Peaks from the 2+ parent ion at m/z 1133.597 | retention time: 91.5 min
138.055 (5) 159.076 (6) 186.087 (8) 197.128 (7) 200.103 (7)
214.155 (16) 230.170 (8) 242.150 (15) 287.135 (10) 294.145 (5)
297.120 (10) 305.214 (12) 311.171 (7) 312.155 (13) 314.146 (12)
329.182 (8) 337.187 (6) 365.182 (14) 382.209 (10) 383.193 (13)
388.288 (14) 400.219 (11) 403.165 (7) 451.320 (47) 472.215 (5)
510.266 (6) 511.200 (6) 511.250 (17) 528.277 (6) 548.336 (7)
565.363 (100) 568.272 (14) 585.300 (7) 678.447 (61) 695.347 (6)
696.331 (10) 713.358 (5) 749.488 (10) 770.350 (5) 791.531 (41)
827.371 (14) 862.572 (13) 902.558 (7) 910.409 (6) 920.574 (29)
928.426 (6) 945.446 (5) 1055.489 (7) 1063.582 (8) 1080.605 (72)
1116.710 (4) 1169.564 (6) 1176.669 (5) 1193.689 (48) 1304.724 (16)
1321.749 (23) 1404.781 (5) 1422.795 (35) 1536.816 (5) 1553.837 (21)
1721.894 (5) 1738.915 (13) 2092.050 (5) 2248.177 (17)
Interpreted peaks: 565.363 -> y2; 1080.605 -> y6; 678.447 -> y3; 1193.689 -> y7; 451.320 -> y1; 791.531 -> y4; 1422.795 -> y9; 920.574 -> y5; 1321.749 -> y8; 1553.837 -> y10; 511.250 -> b5-NH3; 214.155 -> a2; 1304.724 -> y8-NH3; 242.150 -> b2; 568.272 -> b6-NH3; 827.371 -> b8-NH3; 312.155 -> b3-NH3; 1738.915 -> y12; 383.193 -> b4-NH3; 314.146 -> internal-QGQ; 305.214 -> whole tag; 400.219 -> b4; 696.331 -> b7-NH3; 382.209 -> b4-H2O; 287.135 -> internal-SAQ; 186.087 -> internal-QG; 1063.582 -> y6-NH3; 329.182 -> b3; 311.171 -> b3-H2O; 200.103 -> internal-AQ; 585.300 -> b6; 403.165 -> internal-LC[Carbamidomethyl]E; 1055.489 -> b10-H2O; 902.558 -> y5-H2O; 548.336 -> y2-NH3; 1169.564 -> b11-NH3; 695.347 -> b7-H2O; 510.266 -> b5-H2O; 928.426 -> b9-NH3; 528.277 -> b5; 159.076 -> internal-SA; 1176.669 -> y7-NH3; 945.446 -> b9; 1721.894 -> y12-NH3; 1536.816 -> y10-NH3; 1404.781 -> y9-H2O; 713.358 -> b7
Leading candidate: QLSAQGQMTQLC[Carbamidomethyl]ELINK[TMTpro]
Confidence: 99%
Mods: carbamidomethylation on C12 and a TMTpro tag on K17
Elemental formula: C89[13C]7H165N25[15N]2O31S2
Explained intensity: 85%
Bonds covered: 15 of 16
Species: Rattus norvegicus
Observed mass: 2265.179 Da

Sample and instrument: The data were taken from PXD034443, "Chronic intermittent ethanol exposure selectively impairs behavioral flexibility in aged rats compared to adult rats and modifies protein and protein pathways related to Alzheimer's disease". Derived from Rattus norvegicus. Proteolysis was carried out with trypsin. What were the spectra measured on? Q Exactive HF.